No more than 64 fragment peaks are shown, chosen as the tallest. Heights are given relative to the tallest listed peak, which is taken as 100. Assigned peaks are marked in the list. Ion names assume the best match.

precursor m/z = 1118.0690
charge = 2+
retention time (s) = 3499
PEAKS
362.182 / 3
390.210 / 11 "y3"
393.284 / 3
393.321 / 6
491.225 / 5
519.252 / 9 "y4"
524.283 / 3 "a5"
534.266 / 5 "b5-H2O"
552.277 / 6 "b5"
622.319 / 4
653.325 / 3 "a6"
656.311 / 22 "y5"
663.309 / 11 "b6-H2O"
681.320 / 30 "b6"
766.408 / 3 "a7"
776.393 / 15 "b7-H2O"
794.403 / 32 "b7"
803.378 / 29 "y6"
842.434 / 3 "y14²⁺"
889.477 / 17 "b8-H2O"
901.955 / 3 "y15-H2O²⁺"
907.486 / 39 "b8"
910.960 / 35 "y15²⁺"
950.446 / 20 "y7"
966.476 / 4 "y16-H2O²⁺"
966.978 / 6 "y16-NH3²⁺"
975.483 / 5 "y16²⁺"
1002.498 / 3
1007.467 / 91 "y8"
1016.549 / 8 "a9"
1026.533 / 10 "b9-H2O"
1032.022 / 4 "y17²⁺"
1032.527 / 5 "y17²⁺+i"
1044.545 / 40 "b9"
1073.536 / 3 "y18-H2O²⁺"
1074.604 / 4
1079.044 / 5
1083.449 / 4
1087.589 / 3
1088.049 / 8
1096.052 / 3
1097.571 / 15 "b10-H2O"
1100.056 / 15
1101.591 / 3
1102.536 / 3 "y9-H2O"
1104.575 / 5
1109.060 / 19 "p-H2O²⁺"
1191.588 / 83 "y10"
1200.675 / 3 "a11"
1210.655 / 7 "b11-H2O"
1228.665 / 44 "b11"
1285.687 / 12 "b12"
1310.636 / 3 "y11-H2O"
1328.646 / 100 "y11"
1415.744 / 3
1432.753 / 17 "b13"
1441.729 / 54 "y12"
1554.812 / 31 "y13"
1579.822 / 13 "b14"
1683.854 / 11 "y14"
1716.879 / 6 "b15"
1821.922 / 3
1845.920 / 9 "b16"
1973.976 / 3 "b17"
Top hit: ATIEHEILHALGFFHEQSR (almost certain)
Chemical formula: C101H151N29O29
Mass error: +0.1 ppm
Share of listed intensity explained: 92%
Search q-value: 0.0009
Protein: Meprin A subunit alpha (Mep1a, P28825)
Protein positions: 150-168
Neutral mass: 2234.123 Da
Residues the ladder does not order: A1-T2, A10-L11, S18-R19

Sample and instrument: organism=Mus musculus. The peptides come from proteins digested with trypsin. Mass spectrometer LTQ Orbitrap, fragmentation CID.